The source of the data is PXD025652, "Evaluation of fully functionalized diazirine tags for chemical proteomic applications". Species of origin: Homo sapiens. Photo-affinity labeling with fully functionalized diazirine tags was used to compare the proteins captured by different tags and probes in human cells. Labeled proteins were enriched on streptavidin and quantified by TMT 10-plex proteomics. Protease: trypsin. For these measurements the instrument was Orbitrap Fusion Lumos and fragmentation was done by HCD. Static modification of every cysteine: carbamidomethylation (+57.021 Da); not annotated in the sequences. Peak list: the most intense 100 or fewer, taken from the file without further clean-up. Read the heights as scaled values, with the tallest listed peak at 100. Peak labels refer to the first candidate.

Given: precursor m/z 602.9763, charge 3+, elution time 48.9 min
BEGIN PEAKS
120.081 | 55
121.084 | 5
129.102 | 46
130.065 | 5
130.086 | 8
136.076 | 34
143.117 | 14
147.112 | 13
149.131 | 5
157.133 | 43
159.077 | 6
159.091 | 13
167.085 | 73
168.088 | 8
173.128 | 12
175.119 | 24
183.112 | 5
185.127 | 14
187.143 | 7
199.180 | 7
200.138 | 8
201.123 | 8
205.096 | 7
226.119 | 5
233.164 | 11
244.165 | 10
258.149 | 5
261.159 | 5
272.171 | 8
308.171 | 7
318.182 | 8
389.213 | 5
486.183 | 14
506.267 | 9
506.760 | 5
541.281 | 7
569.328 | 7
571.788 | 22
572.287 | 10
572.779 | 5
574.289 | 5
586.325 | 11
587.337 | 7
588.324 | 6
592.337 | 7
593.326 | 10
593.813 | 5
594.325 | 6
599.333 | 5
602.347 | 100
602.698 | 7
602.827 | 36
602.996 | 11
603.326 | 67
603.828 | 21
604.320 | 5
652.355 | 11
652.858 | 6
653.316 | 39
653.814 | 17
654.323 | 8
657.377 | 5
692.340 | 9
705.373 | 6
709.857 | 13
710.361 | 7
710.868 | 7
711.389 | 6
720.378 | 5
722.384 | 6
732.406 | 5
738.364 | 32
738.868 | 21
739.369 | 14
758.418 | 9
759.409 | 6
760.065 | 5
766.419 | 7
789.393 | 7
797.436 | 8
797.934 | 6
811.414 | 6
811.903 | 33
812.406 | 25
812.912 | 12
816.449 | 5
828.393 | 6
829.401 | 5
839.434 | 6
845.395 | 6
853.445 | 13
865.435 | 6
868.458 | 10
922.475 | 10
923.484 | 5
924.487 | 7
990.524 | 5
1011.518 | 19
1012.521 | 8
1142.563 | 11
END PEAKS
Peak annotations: y(1) at 147.11, y(2) at 244.17, y(7) at 766.42, y(8) at 853.45, y(9) at 924.49, y(10) at 1011.52, y(10)(2+) at 506.27, y(11) at 1142.56, y(11)(2+) at 571.79, y(12)(2+) at 653.32, y(13)(2+) at 709.86, y(14)(2+) at 738.36, y(15)(2+) at 811.90, y(16)(2+) at 868.46, b(2) at 185.13, b(4) at 389.21, y(1)-H2O at 129.10, y(1)-NH3 at 130.09, b(8)-H2O at 865.44, a(2) at 157.13, int LFG at 318.18, immonium F at 120.08, immonium Y at 136.08, immonium F M+1 at 121.08, y(11)(2+) M+1 at 572.29, y(12)(2+) M+1 at 653.81, y(13)(2+) M+1 at 710.36, y(13)(2+) M+2 at 710.87, y(14)(2+) M+1 at 738.87, y(14)(2+) M+2 at 739.37, y(15)(2+) M+1 at 812.41, y(15)(2+) M+2 at 812.91, y(10) M+1 at 1012.52
Leading candidate: ALFGLYMSASHIASNPK - 0.99
Calculated monoisotopic mass: 1805.9134 Da; Protein: ER membrane protein complex subunit 2 (EMC2, Q15006); Protein positions: 228-244; Precursor neutral mass: 1805.907 Da; Order not fixed by the main ion series: H11-N15